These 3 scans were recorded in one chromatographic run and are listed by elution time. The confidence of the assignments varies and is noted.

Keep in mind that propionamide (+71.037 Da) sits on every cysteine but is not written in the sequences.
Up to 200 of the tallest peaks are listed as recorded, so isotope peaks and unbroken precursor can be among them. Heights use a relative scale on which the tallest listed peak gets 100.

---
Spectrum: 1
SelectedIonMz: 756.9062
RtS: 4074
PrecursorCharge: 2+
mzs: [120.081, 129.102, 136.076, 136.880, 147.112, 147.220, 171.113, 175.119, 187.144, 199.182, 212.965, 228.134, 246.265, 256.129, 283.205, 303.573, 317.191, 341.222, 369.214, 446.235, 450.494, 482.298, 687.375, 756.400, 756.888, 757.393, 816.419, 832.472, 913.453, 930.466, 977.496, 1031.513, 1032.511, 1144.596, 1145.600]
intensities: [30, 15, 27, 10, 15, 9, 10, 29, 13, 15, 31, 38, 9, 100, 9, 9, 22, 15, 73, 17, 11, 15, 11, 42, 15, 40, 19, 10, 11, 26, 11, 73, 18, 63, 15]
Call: (fo)-NILLTNEQLEAAR, 85%; alternatively another sequence or form, 15%
Modifications: formylation on the N-terminus
Chemical formula: C64H109N19O23
Error: +2.3 ppm
Explained intensity: 61%
From protein: Sideroflexin-1 (SFXN1, Q5E9M8)
Precursor neutral mass: 1511.798 Da
Peak annotations: 256.129 (b2) | 369.214 (b3) | 1031.513 (y9) | 1144.596 (y10) | 228.134 (a2) | 175.119 (y1) | 930.466 (y8) | 317.191 (y3) | 816.419 (y7) | 1032.511 (y9 iso1) | 446.235 (y4) | 1145.600 (y10 iso1) | 482.298 (b4) | 341.222 (a3) | 687.375 (y6)

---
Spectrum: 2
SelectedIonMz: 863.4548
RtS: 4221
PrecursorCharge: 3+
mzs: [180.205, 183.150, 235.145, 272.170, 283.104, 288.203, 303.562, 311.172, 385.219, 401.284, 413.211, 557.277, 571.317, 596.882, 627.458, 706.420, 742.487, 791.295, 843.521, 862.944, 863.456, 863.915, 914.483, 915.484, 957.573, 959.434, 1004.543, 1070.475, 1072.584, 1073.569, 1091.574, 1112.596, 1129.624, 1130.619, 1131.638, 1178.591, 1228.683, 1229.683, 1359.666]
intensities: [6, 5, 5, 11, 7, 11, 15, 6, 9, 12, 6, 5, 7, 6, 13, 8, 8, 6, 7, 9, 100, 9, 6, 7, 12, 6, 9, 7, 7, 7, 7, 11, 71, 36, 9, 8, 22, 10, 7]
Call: AASIIHLGATSCYVGDNTDLIILR isolated at M+1, 90%
Modifications: only the fixed ones
Chemical formula: C113H187N31O36S
Explained intensity: 49%
From protein: Adenylosuccinate lyase (ADSL, A3KN12)
Precursor neutral mass: 2587.343 Da (M+1 peak)
Peak annotations: 1129.624 (y10) | 1130.619 (y10 iso1) | 1228.683 (y11) | 627.458 (y5) | 401.284 (y3) | 957.573 (y8) | 1112.596 (y10-NH3) | 288.203 (y2) | 1229.683 (y11 iso1) | 1004.543 (b11-H2O) | 706.420 (b7) | 742.487 (y6) | 1178.591 (b12-H2O) | 1359.666 (b13) | 1072.584 (y9) | 843.521 (y7)

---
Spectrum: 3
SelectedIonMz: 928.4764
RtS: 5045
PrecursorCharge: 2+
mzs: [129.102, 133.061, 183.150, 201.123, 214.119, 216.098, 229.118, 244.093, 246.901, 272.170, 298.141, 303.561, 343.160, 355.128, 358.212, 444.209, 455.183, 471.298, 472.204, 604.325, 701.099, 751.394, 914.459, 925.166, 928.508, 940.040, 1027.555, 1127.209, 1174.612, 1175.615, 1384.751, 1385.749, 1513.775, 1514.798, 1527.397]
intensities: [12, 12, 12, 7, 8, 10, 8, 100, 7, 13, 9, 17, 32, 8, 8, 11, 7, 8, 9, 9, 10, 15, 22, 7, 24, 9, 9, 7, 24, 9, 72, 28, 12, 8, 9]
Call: NQ(deam)VEPIFLYFENLTK, 60%; alternatively N(deam)QVEPIFLYFENLTK, 40%
From protein: Aminopeptidase N (ANPEP, P79098)
Precursor neutral mass: 1854.938 Da
Peak annotations, assuming the first: 244.093 (b2) | 1384.751 (y11) | 343.160 (b3) | 1385.749 (y11 iso1) | 1174.612 (y9) | 914.459 (y7) | 751.394 (y6) | 129.102 (y1-H2O) | 1513.775 (y12) | 444.209 (a4) | 216.098 (a2) | 1027.555 (y8) | 472.204 (b4) | 1175.615 (y9 iso1) | 604.325 (y5) | 229.118 (internal Q(deam)V) | 471.298 (internal PIFL) | 358.212 (internal PIF) | 455.183 (b4-NH3) | 201.123 (internal Q(deam)V-CO)

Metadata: Sample organism: Bos taurus. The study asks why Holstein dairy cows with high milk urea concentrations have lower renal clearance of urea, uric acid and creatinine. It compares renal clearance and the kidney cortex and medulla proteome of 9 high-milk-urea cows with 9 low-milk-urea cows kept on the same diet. The sample: strain: German Holstein; material: kidney cortex and medulla; medium: total mixed ration, 15% crude protein. Protease: trypsin. Recorded on Q Exactive HF.